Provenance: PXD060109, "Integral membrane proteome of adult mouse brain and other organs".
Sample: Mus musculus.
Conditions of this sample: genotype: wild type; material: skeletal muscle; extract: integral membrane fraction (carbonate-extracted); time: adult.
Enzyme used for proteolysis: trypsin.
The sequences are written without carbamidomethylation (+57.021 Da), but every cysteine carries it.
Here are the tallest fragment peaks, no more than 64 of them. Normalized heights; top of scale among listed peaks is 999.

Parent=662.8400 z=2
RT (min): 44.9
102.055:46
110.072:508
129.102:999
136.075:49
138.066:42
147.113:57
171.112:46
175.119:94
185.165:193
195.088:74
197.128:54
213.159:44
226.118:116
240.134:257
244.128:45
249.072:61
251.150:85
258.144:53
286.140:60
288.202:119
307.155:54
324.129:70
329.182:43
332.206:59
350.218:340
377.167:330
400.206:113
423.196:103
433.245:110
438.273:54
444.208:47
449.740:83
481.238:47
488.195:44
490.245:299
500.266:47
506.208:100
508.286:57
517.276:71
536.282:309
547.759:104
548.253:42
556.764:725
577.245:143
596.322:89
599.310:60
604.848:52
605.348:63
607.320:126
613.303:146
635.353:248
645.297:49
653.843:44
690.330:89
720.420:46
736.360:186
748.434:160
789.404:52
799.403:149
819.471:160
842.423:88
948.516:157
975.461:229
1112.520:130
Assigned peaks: 249.072 = y2 +DD, 377.167 = y3 +K, 506.208 = y4 +E, 577.245 = y5 +A, 690.330 = y6 +I, 789.404 = y7 +V, 975.461 = y9 +GE, 1112.520 = y10 +H, 556.764 = y10++, 613.303 = y11++ +L, 213.159 = b2 +VL, 350.218 = b3 +H, 536.282 = b5 +GE, 635.353 = b6 +V, 748.434 = b7 +I, 819.471 = b8 +A, 948.516 = b9 +E, 596.322 = b11++ +KD, 488.195 = y4-H2O, 547.759 = y10-H2O++, 548.253 = y10-NH3++, 332.206 = b3-H2O, 185.165 = a2, 508.286 = a5, 195.088 = internal-HG, 240.134 = internal-EK-H2O, 244.128 = internal-KD, 251.150 = internal-LH, 258.144 = internal-EK, 286.140 = internal-GEV, 324.129 = internal-HGE, 329.182 = internal-AEK, 423.196 = internal-HGEV, 444.208 = internal-AEKD, 102.055 = immonium E, 110.072 = immonium H
Matches:
  VLHGEVIAEKDD - 99%
Backbone bonds with an ion: 10 of 11
Protein match: Very-long-chain (3R)-3-hydroxyacyl-CoA dehydratase 1 (Hacd1, Q9QY80)
Taxon: Mus musculus
Neutral mass: 1323.665 Da
Order not shown by the fragments: G4-E5